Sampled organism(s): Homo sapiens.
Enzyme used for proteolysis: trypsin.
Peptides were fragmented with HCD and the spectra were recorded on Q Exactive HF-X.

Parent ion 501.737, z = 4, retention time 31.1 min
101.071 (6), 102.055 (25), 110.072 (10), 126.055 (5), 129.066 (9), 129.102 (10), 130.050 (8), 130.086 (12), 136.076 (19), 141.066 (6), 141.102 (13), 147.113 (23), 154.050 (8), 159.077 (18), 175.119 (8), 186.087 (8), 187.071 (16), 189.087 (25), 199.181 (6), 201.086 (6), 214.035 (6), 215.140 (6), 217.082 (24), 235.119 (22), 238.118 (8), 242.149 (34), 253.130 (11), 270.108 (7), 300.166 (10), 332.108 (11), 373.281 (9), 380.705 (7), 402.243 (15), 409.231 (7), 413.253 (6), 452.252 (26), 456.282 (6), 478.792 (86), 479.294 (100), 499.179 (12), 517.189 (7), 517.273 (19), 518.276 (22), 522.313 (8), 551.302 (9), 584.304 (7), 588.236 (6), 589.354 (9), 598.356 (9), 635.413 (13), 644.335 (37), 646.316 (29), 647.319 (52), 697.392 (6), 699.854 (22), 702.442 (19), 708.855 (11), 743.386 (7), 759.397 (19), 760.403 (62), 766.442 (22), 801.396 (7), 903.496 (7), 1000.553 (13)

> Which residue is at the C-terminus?
The residue is histidine (H).

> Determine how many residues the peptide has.
Its length is 19 residues.

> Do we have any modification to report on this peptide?
None.

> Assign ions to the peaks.
253.130 y2 +PH, 409.231 y3 +R, 522.313 y4 +L, 766.442 y6 +ML, 903.496 y7 +H, 452.252 y7^2+, 1000.553 y8 +P, 551.302 y9^2+ +T, 644.335 y11^2+ +GE, 708.855 y12^2+ +E, 801.396 y15^2+ +GGA, 217.082 b2 +SE, 332.108 b3 +D, 517.189 b6 +AGG, 235.119 y2-H2O, 699.854 y12-H2O^2+, 499.179 b6-H2O, 189.087 a2, 186.087 internal AGG, 102.055 imm E, 110.072 imm H

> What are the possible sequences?
SEDAGGAEGETPHMLLRPH
Confidence: 99%

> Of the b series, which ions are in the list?
b2, b3 and b6.

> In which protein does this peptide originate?
Proteoglycan 4 (PRG4, Q92954), residues 1094 to 1112.

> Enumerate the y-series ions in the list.
y2, y3, y4, y6, y7, y8, y9, y11, y12 and y15.

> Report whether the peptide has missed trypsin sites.
No missed sites.